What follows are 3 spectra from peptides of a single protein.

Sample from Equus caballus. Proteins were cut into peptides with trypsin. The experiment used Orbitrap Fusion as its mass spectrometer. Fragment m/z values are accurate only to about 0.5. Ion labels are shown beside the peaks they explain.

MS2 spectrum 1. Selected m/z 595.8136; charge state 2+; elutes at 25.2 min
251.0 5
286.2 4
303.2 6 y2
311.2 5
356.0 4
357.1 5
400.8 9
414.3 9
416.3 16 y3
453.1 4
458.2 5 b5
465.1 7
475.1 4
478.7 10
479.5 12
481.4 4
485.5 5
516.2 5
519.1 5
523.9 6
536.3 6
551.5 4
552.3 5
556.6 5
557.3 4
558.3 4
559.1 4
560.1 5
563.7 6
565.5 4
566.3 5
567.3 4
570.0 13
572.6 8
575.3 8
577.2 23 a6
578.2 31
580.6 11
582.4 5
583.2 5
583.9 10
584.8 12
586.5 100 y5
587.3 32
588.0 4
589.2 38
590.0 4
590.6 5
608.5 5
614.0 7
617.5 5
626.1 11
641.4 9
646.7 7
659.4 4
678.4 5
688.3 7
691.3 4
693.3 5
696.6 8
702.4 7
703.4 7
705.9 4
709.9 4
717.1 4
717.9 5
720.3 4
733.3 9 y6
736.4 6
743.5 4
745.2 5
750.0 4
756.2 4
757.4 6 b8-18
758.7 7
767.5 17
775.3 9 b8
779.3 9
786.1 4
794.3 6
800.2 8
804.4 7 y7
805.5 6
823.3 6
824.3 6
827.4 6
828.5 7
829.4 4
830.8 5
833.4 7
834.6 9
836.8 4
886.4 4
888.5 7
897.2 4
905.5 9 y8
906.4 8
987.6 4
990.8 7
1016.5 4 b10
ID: DGLTAM[+15.9949]AVLQR
Confidence in the match: very strong, 99%

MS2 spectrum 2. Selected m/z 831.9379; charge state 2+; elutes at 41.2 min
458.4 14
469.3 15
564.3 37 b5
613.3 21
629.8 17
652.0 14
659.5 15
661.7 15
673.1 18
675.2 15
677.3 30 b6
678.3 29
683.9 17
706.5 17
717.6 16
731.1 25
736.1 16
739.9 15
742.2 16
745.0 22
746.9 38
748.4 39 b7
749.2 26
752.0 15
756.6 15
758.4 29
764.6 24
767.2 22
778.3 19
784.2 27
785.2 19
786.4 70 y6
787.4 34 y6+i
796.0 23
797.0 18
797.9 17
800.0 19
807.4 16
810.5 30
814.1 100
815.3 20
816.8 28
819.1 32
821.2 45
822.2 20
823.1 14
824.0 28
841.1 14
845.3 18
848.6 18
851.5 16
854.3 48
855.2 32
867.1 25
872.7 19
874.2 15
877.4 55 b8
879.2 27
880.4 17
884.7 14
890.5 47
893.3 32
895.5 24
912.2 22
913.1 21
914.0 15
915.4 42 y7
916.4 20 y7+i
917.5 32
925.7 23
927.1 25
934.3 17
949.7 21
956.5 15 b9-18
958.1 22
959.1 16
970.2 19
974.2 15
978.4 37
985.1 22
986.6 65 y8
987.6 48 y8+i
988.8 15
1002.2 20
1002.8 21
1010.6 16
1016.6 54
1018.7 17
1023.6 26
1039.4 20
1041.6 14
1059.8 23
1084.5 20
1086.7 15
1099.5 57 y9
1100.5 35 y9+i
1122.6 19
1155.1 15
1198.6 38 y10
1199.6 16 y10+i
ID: FAM[+15.9949]VVIAEPLQSWR
Confidence in the match: very strong, 99%

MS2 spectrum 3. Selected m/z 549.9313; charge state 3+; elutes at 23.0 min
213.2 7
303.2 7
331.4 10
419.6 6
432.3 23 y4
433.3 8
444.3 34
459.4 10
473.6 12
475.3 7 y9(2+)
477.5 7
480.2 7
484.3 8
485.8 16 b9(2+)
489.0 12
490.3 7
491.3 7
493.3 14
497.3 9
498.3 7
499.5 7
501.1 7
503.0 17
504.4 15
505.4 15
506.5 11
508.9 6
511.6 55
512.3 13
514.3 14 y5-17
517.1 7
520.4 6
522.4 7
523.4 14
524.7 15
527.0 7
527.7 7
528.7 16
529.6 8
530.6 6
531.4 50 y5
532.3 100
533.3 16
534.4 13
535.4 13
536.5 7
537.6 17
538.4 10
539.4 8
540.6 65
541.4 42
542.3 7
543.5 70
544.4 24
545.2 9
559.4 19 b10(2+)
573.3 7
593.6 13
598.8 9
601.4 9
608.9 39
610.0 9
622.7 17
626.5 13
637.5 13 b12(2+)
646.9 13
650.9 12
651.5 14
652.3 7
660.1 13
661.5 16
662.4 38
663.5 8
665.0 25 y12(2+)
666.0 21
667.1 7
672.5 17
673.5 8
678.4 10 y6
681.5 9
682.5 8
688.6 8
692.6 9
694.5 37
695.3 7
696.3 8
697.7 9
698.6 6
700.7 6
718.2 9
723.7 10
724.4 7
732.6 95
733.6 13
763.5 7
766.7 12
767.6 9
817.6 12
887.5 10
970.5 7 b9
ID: AM[+15.9949]TLHEAEAFVGAER
Confidence in the match: very strong, 98%

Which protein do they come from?
Plexin-B2 (PLXNB2, A0A3Q2HFV7).